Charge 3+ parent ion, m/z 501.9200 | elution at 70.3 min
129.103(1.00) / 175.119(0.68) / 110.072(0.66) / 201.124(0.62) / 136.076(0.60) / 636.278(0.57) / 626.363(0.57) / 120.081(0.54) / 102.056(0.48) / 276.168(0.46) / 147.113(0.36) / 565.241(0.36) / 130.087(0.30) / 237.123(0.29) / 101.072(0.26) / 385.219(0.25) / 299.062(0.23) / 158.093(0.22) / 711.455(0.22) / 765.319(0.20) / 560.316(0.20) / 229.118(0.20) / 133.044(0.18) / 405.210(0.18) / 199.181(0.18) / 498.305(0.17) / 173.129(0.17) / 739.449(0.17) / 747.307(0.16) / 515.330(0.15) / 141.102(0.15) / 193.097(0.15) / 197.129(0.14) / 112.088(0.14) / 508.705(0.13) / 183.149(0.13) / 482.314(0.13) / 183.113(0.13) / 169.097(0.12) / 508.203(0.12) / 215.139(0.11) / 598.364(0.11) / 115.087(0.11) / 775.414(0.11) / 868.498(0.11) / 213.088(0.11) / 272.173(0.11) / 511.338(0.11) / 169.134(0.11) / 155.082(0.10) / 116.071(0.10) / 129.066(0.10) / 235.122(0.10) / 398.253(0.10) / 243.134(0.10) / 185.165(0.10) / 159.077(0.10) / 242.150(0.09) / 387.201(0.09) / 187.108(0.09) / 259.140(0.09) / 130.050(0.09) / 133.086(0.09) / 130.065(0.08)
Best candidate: DIRLQLEAC[Carbamidomethyl]ETR
Certainty: highly likely, 90%
Mods: carbamidomethylation on C9
Chemical formula: C61H106N20O22S
Calculated monoisotopic mass: 1502.7511 Da
Matched intensity: 47%
Organism: Homo sapiens
Neutral mass: 1502.738 Da
Order not shown by the fragments: D1-I2
Annotated peaks:
101.072,Imm-Q
102.056,Imm-E
112.088,Imm-R-NH3
133.044,Imm-C(cam)
158.093,y1-NH3
175.119,y1
201.124,a2
229.118,b2
259.140,y2-NH3
276.168,y2
385.219,b3
387.201,y3-H2O
398.253,int. RLQ
405.210,y3
498.305,b4
511.338,int. IRLQ
565.241,y4
598.364,a5
626.363,b5
636.278,y5
711.455,a6
739.449,b6
747.307,y6-H2O
765.319,y6
868.498,b7

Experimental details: Taxonomy: Homo sapiens. Sample conditions: material: peripheral blood mononuclear cells; treatment: untreated control; extract: nuclear proteins; method: Q Exactive LC-MS/MS. Digestion: trypsin. Fragmentation = HCD.